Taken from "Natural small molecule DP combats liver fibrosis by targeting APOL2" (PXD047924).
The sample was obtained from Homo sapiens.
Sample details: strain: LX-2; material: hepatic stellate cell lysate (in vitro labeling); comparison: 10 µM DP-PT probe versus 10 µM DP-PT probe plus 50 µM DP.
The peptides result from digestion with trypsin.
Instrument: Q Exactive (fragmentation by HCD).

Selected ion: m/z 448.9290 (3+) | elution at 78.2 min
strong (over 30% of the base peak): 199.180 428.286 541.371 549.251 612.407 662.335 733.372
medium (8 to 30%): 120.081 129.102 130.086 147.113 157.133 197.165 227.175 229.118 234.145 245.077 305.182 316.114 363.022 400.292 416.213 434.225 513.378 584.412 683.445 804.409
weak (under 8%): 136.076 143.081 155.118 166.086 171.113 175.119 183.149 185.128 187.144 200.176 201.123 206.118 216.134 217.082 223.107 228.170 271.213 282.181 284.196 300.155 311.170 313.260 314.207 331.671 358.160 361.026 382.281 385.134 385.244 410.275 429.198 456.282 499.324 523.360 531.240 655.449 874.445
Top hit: KVSILAAIDEASK (confident)
Modifications: none; Calculated monoisotopic mass: 1343.7660 Da; Mass error: -0.6 ppm; Share of listed intensity explained: 85%; Bond coverage: 10 of 12; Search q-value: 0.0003; Organism: Bos taurus; Neutral mass: 1343.765 Da; Peptide ends: one end was not made by the enzyme; Order not fixed by the main ion series: K1-V2, S3-I4
Fragment matches: [(147.113, "y1"), (234.145, "y2"), (305.182, "y3"), (434.225, "y4"), (549.251, "y5"), (662.335, "y6"), (331.671, "y6²⁺"), (733.372, "y7"), (804.409, "y8"), (228.170, "b2"), (428.286, "b4"), (541.371, "b5"), (612.407, "b6"), (683.445, "b7"), (456.282, "b9²⁺"), (129.102, "y1-H2O"), (130.086, "y1-NH3"), (216.134, "y2-H2O"), (416.213, "y4-H2O"), (531.240, "y5-H2O"), (410.275, "b4-H2O"), (523.360, "b5-H2O"), (200.176, "a2"), (400.292, "a4"), (513.378, "a5"), (584.412, "a6"), (655.449, "a7"), (143.081, "internal AA"), (157.133, "internal LA-CO"), (185.128, "internal LA"), (199.180, "internal IL-CO"), (201.123, "internal SI"), (217.082, "internal DE-CO"), (227.175, "internal IL"), (229.118, "internal ID"), (245.077, "internal DE"), (300.155, "internal AID"), (314.207, "internal SIL"), (316.114, "internal DEA"), (358.160, "internal IDE"), (385.244, "internal SILA"), (429.198, "internal AIDE")]